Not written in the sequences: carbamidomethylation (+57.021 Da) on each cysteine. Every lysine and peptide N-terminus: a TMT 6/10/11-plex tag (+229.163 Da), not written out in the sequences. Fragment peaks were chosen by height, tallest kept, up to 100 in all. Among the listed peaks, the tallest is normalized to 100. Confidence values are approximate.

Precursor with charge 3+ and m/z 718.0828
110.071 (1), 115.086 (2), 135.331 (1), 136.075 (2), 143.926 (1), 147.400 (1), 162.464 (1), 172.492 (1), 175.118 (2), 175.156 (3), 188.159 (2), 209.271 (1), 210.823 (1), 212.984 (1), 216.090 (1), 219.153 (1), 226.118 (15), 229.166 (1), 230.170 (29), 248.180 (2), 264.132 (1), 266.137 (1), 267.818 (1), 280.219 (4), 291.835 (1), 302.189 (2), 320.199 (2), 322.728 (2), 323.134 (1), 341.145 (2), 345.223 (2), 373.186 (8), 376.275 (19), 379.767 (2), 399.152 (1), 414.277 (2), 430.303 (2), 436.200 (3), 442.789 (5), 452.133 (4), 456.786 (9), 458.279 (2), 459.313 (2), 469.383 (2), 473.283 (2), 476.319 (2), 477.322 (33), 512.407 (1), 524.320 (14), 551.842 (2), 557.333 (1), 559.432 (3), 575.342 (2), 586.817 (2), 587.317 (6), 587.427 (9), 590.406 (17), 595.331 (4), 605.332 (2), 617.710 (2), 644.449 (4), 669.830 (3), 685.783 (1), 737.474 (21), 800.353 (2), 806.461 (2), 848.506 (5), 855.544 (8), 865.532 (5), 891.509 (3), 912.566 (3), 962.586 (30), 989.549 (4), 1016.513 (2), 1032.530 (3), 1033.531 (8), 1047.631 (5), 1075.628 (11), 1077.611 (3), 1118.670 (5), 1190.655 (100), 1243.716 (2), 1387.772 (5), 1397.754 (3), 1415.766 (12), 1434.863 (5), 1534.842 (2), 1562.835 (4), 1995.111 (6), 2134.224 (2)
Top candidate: KGPNGYDPQFITK - 99%
Chemical formula: C91[13C]12H161N20[15N]3O26; Intensity explained: 72%; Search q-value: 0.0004; From protein: Putative helicase MOV-10 (Mov10, P23249); Position in protein: 716-728; Taxon: Mus musculus; Order not fixed by the main ion series: P3-N4
Explained peaks: 136.075 (imm(Y)) | 226.118 (int(PQ)) | 230.170 (intact tag) | 322.728 (b2++) | 341.145 (int(DPQ)) | 373.186 (int(PQF)) | 376.275 (y1) | 456.786 (b5++) | 459.313 (y2-H2O) | 473.283 (y6-NH3++) | 477.322 (y2) | 559.432 (a1) | 587.317 (b7-NH3++) | 587.427 (b1) | 590.406 (y3) | 644.449 (b2) | 737.474 (y4) | 848.506 (y5-NH3) | 855.544 (b4) | 865.532 (y5) | 912.566 (b5) | 962.586 (y6) | 1047.631 (a6) | 1075.628 (b6) | 1077.611 (y7) | 1190.655 (b7) | 1387.772 (a9) | 1397.754 (b9-H2O) | 1415.766 (b9) | 1534.842 (a10) | 1562.835 (b10)

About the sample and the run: Source species: Mus musculus. The digestion used trypsin. Acquisition was done on Orbitrap Fusion Lumos.